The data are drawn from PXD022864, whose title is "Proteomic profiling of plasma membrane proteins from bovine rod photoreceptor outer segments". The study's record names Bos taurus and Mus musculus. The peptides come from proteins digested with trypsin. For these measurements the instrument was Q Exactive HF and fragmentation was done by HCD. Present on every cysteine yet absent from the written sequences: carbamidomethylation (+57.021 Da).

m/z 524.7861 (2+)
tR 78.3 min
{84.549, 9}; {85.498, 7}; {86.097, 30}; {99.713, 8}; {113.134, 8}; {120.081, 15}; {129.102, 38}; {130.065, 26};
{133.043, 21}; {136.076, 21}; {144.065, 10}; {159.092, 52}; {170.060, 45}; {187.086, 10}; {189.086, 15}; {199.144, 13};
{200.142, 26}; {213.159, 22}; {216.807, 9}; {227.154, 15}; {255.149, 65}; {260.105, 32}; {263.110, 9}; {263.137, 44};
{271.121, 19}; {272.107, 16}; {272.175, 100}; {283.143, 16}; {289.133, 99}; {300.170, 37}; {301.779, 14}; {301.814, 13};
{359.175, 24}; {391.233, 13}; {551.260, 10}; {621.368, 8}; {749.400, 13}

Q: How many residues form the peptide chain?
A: A total of 8 residues.

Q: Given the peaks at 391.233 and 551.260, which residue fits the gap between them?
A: The spacing of 160.027 matches cysteine (C) with carbamidomethylation, whose residue mass is 160.031.

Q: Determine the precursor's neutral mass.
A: It comes to 1047.558 Da, via (m/z − 1.00728) × 2.

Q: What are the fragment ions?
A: 263.137 y2 +PF; 391.233 y3 +K; 551.260 y4 +C; 749.400 y6 +VV; 300.170 b2 +WL; 272.175 a2; 359.175 int. VVC; 86.097 imm(L/I); 120.081 imm(F); 133.043 imm(C(cam)); 159.092 imm(W)

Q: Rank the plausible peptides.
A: WLVVCKPF (98%)

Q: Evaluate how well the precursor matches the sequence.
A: Calc. m/z 524.7861, error +0.1 ppm.

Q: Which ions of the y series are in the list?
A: y2, y3, y4 and y6.

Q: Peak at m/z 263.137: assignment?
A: Identity of m/z 263.137: y2 - the last 2 residues (PF), charge 1+.

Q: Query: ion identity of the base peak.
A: The ion a2 gives the peak at m/z 272.175; it corresponds to the first 2 residues (WL), charge 1+, minus CO.